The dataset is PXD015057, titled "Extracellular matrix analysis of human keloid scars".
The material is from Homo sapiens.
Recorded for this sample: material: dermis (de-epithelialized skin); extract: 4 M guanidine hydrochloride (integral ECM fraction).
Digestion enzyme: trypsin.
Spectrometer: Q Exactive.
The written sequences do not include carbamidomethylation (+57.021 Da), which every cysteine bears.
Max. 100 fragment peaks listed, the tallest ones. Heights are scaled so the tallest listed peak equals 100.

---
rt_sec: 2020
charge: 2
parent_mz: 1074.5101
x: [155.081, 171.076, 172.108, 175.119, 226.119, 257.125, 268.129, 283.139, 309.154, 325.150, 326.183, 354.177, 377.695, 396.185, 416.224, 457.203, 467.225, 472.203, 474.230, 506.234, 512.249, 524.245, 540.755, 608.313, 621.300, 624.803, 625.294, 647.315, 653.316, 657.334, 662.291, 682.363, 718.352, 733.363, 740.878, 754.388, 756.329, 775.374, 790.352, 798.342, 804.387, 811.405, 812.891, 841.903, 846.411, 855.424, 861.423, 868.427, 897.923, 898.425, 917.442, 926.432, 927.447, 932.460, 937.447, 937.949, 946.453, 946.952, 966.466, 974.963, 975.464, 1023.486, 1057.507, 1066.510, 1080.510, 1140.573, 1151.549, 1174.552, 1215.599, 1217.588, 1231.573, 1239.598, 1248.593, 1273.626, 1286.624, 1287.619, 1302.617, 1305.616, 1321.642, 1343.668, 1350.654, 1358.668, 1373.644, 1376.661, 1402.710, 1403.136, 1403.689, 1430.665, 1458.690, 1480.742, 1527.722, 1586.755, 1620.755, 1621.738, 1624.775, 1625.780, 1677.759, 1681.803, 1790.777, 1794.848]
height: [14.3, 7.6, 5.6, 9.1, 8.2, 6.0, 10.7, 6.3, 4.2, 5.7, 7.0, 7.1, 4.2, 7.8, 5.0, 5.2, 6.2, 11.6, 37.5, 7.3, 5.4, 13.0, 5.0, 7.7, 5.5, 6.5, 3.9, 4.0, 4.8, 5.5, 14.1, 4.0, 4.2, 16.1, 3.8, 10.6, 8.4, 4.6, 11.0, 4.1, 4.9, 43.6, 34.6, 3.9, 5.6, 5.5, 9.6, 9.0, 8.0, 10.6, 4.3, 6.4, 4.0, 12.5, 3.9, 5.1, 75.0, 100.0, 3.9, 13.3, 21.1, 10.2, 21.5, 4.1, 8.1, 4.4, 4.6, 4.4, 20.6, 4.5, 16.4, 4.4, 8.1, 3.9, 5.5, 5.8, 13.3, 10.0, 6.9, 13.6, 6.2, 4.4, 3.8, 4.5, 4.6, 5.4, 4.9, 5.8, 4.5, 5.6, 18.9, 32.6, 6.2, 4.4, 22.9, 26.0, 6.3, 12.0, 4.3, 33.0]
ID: GAAGPP(+15.99)GPPGAAGTP(+15.99)GLQGMP(+15.99)GER - 75%; something unlisted - 25%
Neutral mass: 2147.006 Da
Fragment annotation: {"y20++ 13C": 946.952, "y20++": 946.453, "y4": 474.230, "y17++": 812.891, "y19": 1794.848, "y17 13C": 1625.780, "y17": 1624.775, "b14-H2O": 1057.507, "y21++ 13C": 975.464, "y16": 1527.722, "y12": 1231.573, "internal-GP": 155.081, "y6": 662.291, "y13": 1302.617, "y21++": 974.963, "b7": 524.245, "y18": 1681.803, "y7": 790.352, "internal-GPP(+15.99)": 268.129, "y19++ 13C": 898.425, "y1": 175.119, "internal-AGP": 226.119, "y19++": 897.923, "internal-P(+15.99)G": 171.076, "b7-H2O": 506.234, "b5": 354.177, "a5": 326.183, "b6": 467.225, "b4": 257.125, "y15": 1430.665, "internal-GPP(+15.99)G": 325.150, "b11": 846.411, "a3": 172.108, "b8": 621.300, "y4-NH3": 457.203, "y20-H2O++ 13C": 937.949, "b10": 775.374, "b17": 1358.668, "y11": 1174.552, "b12": 917.442, "internal-GPPG": 309.154, "b9": 718.352, "y20-H2O++": 937.447, "y14": 1373.644}